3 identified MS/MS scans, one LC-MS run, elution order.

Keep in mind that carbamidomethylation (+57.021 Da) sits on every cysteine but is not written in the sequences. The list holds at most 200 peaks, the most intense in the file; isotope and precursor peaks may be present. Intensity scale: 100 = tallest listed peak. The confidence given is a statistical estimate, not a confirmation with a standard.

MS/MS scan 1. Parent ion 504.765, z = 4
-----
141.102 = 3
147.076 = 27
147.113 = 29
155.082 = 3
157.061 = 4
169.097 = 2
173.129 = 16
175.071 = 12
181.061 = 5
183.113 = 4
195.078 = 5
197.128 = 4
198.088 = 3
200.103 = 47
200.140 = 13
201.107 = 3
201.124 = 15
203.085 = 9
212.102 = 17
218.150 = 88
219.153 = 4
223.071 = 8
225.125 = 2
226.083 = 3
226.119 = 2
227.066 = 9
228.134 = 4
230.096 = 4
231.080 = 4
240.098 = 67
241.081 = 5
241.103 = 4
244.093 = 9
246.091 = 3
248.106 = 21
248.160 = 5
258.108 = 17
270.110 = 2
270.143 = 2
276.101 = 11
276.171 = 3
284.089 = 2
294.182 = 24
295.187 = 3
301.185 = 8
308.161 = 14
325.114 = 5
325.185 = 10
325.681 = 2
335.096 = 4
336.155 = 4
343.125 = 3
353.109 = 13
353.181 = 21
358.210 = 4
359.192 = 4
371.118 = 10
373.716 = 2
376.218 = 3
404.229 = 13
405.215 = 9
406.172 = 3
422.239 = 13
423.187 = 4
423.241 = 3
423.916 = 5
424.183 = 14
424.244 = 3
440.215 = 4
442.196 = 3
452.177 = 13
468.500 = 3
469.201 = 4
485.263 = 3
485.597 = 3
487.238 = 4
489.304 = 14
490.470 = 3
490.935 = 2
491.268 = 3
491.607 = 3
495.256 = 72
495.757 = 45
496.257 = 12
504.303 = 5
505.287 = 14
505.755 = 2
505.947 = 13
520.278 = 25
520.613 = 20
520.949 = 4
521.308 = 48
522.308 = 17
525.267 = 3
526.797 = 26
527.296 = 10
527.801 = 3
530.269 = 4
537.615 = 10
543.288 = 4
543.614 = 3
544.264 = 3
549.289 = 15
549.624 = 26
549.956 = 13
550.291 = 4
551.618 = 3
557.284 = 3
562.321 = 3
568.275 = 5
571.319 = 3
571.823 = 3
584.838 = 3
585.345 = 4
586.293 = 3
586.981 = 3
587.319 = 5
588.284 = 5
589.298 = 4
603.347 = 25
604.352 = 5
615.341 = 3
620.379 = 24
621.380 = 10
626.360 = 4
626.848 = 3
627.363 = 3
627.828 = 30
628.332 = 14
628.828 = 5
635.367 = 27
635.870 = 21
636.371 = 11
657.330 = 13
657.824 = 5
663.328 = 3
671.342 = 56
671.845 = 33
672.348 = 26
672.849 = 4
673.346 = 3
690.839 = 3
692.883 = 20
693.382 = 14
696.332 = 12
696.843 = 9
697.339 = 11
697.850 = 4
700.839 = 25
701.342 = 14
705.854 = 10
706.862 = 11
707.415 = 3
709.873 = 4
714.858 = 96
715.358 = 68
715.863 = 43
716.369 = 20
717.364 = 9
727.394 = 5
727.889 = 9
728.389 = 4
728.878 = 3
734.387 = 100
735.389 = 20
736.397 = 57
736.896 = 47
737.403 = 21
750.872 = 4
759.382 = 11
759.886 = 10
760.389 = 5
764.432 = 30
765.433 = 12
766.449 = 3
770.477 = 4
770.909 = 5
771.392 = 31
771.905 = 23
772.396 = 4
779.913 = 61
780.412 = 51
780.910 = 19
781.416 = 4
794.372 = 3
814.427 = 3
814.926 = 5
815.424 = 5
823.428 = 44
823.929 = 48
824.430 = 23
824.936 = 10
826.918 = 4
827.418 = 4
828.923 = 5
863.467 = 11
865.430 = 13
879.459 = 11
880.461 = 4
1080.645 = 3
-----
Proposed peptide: EQLSSSDTAPRERLIDAK 90%
Peak identities:
mz,ion
218.150,y2
240.098,b2-H2O
779.913,y14^2
736.397,y13^2
780.412,y14^2 13C
823.929,y15^2 13C
736.896,y13^2 13C
823.428,y15^2
771.392,y14-NH3^2
147.113,y1
635.367,y11^2
549.624,y15^3 13C
520.278,y14^3
824.430,y15^2 13C2
635.870,y11^2 13C
737.403,y13^2 13C2
353.181,b3-H2O
520.613,y14^3 13C
692.883,y12^2
780.910,y14^2 13C2
258.108,b2
201.124,y2-NH3
549.289,y15^3
693.382,y12^2 13C
549.956,y15^3 13C2
200.140,y2-H2O
636.371,y11^2 13C2
824.936,y15^2 13C3
727.889,y13-NH3^2
770.909,y14-H2O^2
423.916,y11^3
815.424,y15-H2O^2 13C2
241.081,b2-NH3
727.394,y13-H2O^2
587.319,y16^3 13C
814.926,y15-H2O^2 13C
781.416,y14^2 13C3
219.153,y2 13C
241.103,b2-H2O 13C
585.345,y10^2 13C
520.949,y14^3 13C2
550.291,y15^3 13C3
728.389,y13-NH3^2 13C
626.360,y11-H2O^2
440.215,b4-H2O
814.427,y15-H2O^2
584.838,y10^2
586.981,y16^3
491.268,y13^3
626.848,y11-NH3^2
270.143,internal-TAP

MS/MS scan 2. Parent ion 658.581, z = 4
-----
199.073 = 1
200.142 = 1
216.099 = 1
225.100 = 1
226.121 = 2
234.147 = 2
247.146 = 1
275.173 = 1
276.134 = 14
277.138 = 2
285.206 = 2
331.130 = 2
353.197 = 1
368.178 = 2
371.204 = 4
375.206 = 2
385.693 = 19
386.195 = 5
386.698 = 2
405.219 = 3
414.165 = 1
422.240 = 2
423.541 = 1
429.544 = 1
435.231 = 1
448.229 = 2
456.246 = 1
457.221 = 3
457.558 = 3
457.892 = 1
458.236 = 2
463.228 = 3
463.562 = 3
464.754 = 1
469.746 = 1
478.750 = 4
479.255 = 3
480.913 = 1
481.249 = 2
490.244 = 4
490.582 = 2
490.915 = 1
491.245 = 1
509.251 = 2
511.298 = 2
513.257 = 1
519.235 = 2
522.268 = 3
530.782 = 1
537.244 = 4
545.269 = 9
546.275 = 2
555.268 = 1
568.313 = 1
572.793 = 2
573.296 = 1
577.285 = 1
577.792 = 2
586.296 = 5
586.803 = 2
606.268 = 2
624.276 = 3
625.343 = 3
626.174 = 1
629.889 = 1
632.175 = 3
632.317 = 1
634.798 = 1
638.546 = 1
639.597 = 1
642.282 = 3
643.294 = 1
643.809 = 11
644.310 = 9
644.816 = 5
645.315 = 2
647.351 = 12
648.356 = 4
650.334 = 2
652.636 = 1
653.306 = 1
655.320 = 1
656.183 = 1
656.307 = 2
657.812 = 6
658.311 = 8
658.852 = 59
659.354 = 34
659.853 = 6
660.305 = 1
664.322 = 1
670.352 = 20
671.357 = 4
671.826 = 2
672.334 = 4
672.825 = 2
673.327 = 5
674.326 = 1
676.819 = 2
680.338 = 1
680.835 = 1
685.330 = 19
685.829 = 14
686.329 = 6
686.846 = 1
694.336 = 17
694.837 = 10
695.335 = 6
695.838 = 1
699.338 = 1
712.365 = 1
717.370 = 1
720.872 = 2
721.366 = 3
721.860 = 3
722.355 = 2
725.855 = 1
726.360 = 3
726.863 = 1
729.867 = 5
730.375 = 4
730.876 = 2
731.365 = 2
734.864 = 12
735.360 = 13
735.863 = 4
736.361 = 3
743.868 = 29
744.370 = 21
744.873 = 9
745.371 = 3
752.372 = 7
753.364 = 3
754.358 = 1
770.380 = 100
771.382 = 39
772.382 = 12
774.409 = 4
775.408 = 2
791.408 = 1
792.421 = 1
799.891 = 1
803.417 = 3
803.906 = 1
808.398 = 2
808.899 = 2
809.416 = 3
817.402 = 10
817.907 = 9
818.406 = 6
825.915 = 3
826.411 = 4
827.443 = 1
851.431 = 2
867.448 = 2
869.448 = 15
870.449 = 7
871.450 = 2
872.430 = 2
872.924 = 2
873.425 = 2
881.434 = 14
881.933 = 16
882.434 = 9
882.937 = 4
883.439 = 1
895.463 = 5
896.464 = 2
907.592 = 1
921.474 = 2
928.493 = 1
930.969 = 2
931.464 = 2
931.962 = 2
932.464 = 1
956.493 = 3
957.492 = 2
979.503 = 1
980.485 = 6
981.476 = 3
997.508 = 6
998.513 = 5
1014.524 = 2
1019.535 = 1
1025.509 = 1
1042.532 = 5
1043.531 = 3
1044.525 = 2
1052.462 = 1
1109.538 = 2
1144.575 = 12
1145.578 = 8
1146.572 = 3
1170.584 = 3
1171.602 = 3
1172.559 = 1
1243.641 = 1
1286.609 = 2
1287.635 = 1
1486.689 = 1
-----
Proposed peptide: RKPEGGPSFSQDTVFQVPQSSHSK as its M+1 isotope 90%
Peak identities:
mz,ion
770.380,y7
771.382,y7 13C
743.868,b14^2
744.370,b14^2 13C
385.693,y7^2
685.330,b13-H2O^2
694.336,b13^2
881.933,b16^2 13C
869.448,y8
881.434,b16^2
276.134,internal-FQ
685.829,b13-H2O^2 13C
735.360,b14-NH3^2
1144.575,y10
772.382,y7 13C2
734.864,b14-H2O^2
643.809,b12^2
694.837,b13^2 13C
817.402,b15^2
817.907,b15^2 13C
882.434,b16^2 13C2
545.269,y5
744.873,b14^2 13C2
644.310,b12^2 13C
1145.578,y10 13C
752.372,y7-H2O
870.449,y8 13C
997.508,y9
980.485,y9-NH3
695.335,b13^2 13C2
686.329,b13-H2O^2 13C2
818.406,b15^2 13C2
386.195,y7^2 13C
673.327,y6
586.296,b11^2
998.513,y9 13C
644.816,b12^2 13C2
478.750,b9^2
735.863,b14-NH3^2 13C
882.937,b16^2 13C3
537.244,internal-PQSSH
371.204,y3
522.268,b10^2
956.493,b9
745.371,b14^2 13C3
624.276,internal-PQSSHS
463.228,b13^3
463.562,b13^3 13C
736.361,b14-NH3^2 13C2
479.255,b9^2 13C
405.219,b8^2
1146.572,y10 13C2
721.366,y13-H2O^2
625.343,b6
546.275,y5 13C
808.899,b15-H2O^2 13C
511.298,b4
586.803,b11^2 13C
572.793,y10^2
656.307,y6-NH3
930.969,b17^2
458.236,y4
234.147,y2
285.206,b2
871.450,y8 13C2
931.464,b17^2 13C
957.492,b9 13C
872.924,b16-H2O^2 13C
375.206,internal-VFQ
386.698,y7^2 13C2
808.398,b15-H2O^2
872.430,b16-H2O^2
851.431,y8-H2O
1286.609,b12
873.425,b16-H2O^2 13C2
645.315,b12^2 13C3
931.962,b17^2 13C2
277.138,internal-FQ 13C
695.838,b13^2 13C3
216.099,internal-SQ
655.320,y6-H2O
979.503,b18^2
429.544,b12^3
469.746,b9-H2O^2
674.326,y6 13C
247.146,b4-H2O^2
513.257,b10-H2O^2
577.285,b11-H2O^2
573.296,y10^2 13C
791.408,b8-H2O
435.231,y8^2
353.197,y3-H2O
1025.509,b10-H2O
932.464,b17^2 13C3
634.798,b12-H2O^2
1243.641,y11
225.100,internal-SH

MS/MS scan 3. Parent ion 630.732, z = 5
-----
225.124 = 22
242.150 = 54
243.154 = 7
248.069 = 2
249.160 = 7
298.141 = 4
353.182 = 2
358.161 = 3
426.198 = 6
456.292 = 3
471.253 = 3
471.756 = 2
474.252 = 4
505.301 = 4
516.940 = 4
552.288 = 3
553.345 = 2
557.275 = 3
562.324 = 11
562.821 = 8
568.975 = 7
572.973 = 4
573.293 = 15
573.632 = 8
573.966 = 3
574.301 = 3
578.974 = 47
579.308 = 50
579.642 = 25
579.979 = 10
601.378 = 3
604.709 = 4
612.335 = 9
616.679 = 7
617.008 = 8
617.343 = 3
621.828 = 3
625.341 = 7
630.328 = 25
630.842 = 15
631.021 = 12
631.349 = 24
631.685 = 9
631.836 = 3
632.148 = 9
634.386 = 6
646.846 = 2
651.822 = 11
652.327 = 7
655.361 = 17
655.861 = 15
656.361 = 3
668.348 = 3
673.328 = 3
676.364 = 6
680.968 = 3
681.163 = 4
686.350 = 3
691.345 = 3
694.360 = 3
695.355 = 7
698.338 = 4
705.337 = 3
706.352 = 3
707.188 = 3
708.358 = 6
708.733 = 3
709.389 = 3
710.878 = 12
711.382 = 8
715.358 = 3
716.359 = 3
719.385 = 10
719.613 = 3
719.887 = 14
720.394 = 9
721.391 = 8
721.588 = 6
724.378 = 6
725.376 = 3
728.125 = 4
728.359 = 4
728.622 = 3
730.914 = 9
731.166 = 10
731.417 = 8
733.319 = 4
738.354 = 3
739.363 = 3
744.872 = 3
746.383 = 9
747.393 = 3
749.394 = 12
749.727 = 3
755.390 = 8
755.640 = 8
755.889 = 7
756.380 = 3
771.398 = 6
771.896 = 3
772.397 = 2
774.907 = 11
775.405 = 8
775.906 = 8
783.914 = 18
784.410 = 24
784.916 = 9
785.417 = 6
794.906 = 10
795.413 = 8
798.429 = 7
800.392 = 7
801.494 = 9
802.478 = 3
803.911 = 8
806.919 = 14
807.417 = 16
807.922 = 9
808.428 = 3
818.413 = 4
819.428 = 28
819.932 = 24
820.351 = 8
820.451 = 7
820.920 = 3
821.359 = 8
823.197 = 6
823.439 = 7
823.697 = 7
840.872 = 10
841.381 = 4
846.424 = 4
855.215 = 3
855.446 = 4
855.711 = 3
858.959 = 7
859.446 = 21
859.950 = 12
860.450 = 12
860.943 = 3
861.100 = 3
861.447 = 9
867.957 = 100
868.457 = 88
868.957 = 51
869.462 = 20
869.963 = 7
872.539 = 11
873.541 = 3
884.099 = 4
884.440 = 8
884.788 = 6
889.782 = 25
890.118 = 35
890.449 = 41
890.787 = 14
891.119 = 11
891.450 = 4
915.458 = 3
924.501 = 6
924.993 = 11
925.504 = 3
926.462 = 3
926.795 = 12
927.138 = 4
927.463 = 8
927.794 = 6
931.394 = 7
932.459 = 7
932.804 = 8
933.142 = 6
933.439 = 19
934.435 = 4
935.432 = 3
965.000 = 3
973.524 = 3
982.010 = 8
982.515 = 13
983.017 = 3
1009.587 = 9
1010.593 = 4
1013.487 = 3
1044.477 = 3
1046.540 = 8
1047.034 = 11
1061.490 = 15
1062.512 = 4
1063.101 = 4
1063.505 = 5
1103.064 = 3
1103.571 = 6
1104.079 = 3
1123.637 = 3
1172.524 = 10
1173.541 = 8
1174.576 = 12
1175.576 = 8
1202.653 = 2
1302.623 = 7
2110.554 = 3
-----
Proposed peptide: IQLQSCSKLEDLPAEQWNHATVRNALK 99%
Peak identities:
mz,ion
867.957,y15^2
868.457,y15^2 13C
242.150,b2
868.957,y15^2 13C2
579.308,y15^3 13C
578.974,y15^3
890.449,y23^3 13C2
890.118,y23^3 13C
819.428,y14^2
579.642,y15^3 13C2
889.782,y23^3
784.410,y13^2 13C
819.932,y14^2 13C
225.124,b2-NH3
859.446,y15-NH3^2
869.462,y15^2 13C3
783.914,y13^2
655.361,y11^2
807.417,y21^3
655.861,y11^2 13C
890.787,y23^3 13C3
719.887,y12^2 13C
982.515,y17^2 13C
860.450,y15-NH3^2 13C2
859.950,y15-NH3^2 13C
710.878,y12-NH3^2
562.324,y10^2
1047.034,y18^2 13C
651.822,b11^2
872.539,y8
774.907,y13-H2O^2
579.979,y15^3 13C3
719.385,y12^2
784.916,y13^2 13C2
801.494,y7
1009.587,y9
720.394,y12^2 13C2
1046.540,y18^2
562.821,y10^2 13C
927.463,b8-H2O
775.405,y13-H2O^2 13C
775.906,y13-H2O^2 13C2
711.382,y12-NH3^2 13C
982.010,y17^2
617.008,y16^3 13C
652.327,b11^2 13C
616.679,y16^3
932.459,y24^3
1302.623,b11
243.154,b2 13C
858.959,y15-H2O^2
1103.571,y19^2 13C
426.198,internal-PAEQ
924.501,y16^2
708.358,b12^2
785.417,y13^2 13C3
298.141,internal-PAE
505.301,y9^2
1010.593,y9 13C
1062.512,b18-NH3^2
1123.637,y10
617.343,y16^3 13C2
358.161,internal-LED
656.361,y11^2 13C2
983.017,y17^2 13C2
1104.079,y19^2 13C2
873.541,y8 13C
601.378,y5
1103.064,y19^2
248.069,internal-SC
646.846,y11-NH3^2

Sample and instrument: organism=Homo sapiens. The peptides result from digestion with trypsin. How were the ions fragmented? By HCD.